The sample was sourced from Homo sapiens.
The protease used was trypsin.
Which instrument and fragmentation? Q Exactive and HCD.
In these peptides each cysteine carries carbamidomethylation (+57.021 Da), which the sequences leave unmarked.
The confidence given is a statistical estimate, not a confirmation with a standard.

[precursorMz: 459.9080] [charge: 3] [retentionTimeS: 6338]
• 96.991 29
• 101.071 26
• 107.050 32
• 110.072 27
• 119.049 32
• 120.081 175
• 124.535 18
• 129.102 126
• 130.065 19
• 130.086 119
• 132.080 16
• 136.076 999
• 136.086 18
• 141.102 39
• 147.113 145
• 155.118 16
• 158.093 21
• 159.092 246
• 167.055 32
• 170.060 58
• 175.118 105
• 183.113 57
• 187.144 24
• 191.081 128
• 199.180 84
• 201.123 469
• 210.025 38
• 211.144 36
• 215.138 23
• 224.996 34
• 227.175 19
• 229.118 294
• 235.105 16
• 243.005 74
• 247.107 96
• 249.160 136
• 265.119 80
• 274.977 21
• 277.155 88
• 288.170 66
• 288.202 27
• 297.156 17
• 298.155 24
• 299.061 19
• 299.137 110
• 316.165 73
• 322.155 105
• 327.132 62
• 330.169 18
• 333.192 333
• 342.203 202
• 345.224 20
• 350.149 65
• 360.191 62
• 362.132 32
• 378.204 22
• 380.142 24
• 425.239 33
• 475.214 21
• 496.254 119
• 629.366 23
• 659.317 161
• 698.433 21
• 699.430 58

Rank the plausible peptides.
DLIYTLYYWK (99%)

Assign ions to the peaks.
  129.102 y(1)-H2O
  130.086 y(1)-NH3
  136.076 Imm-Y
  147.113 y(1)
  159.092 Imm-W
  187.144 TL-CO internal
  199.180 LI-CO internal
  201.123 a(2)
  215.138 TL internal
  227.175 LI internal
  229.118 b(2)
  247.107 YT-H2O internal
  249.160 IY-CO internal
  265.119 YT internal
  277.155 IY internal
  299.137 YY-CO internal
  316.165 y(2)-NH3
  322.155 YW-CO internal
  327.132 YY internal
  333.192 y(2)
  342.203 b(3)
  350.149 YW internal
  360.191 IYT-H2O internal
  378.204 IYT internal
  496.254 y(3)
  659.317 y(4)

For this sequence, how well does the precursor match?
The error is +0.4 ppm relative to the theoretical m/z of 459.9078.

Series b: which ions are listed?
b2 and b3.

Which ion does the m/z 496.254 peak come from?
At m/z 496.254 the ion is y(3), which denotes the last 3 residues (YWK), charge 1+.

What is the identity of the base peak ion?
Peak at m/z 136.076, assigned Imm-Y: the immonium ion of tyrosine.